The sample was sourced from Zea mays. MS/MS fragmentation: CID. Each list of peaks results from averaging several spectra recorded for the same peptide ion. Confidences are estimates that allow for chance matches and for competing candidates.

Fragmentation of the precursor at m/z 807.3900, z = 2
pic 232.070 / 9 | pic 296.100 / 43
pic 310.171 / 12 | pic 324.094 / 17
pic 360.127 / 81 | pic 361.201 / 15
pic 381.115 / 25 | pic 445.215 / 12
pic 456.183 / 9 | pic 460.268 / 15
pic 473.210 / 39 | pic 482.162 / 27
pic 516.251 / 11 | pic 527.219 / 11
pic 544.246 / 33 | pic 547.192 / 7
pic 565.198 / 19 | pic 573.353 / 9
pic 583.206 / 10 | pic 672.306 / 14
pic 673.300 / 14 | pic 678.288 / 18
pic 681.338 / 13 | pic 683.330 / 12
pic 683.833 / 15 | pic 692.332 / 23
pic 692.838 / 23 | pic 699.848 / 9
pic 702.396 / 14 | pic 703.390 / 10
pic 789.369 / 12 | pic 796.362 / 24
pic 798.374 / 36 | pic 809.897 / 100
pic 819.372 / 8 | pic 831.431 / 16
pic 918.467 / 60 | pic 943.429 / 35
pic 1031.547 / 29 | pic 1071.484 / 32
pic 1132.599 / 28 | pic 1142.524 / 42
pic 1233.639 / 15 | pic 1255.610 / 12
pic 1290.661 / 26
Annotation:
- 361.201: y3 +DVK
- 460.268: y4 +V
- 573.353: y5 +I
- 702.396: y6 +E
- 831.431: y7 +E
- 918.467: y8 +S
- 1031.547: y9 +L
- 1132.599: y10 +T
- 1233.639: y11 +T
- 1290.661: y12 +G
- 324.094: b2 +C(+57.02)Y
- 381.115: b3 +G
- 482.162: b4 +T
- 583.206: b5 +T
- 565.198: b5-H2O
- 678.288: b6-H2O
- 296.100: a2
- 798.374: precursor-H2O 2+
- 703.390: y6 13C
Possible sequences:
1. C(+57.02)YGTTLSEEIVDVK (99%)
PTMs: carbamidomethylation on C1
Bond coverage: 10 of 13
Residues the ladder does not order: C1-Y2, D12-K14